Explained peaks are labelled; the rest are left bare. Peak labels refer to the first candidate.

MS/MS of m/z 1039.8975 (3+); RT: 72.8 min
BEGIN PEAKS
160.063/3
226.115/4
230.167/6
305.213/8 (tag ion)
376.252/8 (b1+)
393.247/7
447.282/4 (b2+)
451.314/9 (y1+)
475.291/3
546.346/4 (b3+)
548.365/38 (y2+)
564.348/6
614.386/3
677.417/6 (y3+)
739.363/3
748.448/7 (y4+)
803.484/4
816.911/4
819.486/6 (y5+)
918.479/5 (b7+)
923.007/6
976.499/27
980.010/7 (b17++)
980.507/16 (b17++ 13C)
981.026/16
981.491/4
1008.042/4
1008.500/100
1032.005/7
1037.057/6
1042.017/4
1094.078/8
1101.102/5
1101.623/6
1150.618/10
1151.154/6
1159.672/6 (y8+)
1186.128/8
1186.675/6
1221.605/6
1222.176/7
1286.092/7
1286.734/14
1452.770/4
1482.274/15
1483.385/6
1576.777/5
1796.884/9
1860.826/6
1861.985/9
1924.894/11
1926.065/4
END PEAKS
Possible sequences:
1) (+304.21)-AAVAGEDGRMIAGQVLDINLAAEPK(+304.21) (90%)
Calculated monoisotopic mass: 3116.7149 Da
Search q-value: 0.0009
Observed mass: 3116.671 Da
Order not shown by the fragments: A4-D7, G8-D17, I18-L20

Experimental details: Organisms in this study: Homo sapiens and Bos taurus. Experimental condition: strain: Expi293; material: cell line tryptic peptides; treatment: Tris quench. Protease: trypsin. The instrument was Orbitrap Ascend, and the fragmentation method was HCD.